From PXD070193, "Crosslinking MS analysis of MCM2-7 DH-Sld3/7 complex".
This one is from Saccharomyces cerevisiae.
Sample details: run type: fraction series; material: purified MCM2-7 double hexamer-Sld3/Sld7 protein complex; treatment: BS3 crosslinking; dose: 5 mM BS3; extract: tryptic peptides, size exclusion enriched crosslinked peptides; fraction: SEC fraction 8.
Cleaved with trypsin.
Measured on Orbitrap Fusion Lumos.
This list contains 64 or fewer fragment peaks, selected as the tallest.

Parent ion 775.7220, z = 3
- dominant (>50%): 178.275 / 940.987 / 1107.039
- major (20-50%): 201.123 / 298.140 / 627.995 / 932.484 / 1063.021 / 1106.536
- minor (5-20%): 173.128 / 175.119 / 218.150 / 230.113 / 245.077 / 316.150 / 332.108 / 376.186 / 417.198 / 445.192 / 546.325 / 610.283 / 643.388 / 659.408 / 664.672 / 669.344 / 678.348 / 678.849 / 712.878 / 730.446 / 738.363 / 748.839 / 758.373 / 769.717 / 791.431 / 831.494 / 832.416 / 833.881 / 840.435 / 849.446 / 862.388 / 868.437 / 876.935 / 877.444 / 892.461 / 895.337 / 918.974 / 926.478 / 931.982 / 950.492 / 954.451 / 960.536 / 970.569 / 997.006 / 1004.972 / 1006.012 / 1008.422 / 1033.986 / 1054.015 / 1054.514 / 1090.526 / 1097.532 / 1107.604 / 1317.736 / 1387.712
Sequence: LSDEPSDIIPLFETAITQVAK plus a calcium ion in place of two protons (+37.947 Da), site not determined
Match confidence: highly likely, 90%
Protein match: Minichromosome maintenance protein 5 (MCM5, P29496)
Precursor neutral mass: 2324.144 Da
Peak identities:
y2: 218.150
y5: 546.325
y6: 659.408
y7: 730.446
y8: 831.494
y9: 960.536
y10: 1107.604
y12: 1317.736
y16^2: 892.461
y17^2: 940.987
y19^2: 1063.021
y20^2: 1106.536
b2: 201.123
b3: 316.150
b4: 445.192
b8: 895.337
b9: 1008.422
y15-17^2: 840.435
y17-18^2: 931.982
y19-18^2: 1054.015
y19-17^2: 1054.514
y20-18^2: 1097.532
b3-18: 298.140
a2: 173.128
a4: 417.198
precursor-18^3: 769.717
int TQ: 230.113
int DE: 245.077
int SDE: 332.108
y20^2 isotope: 1107.039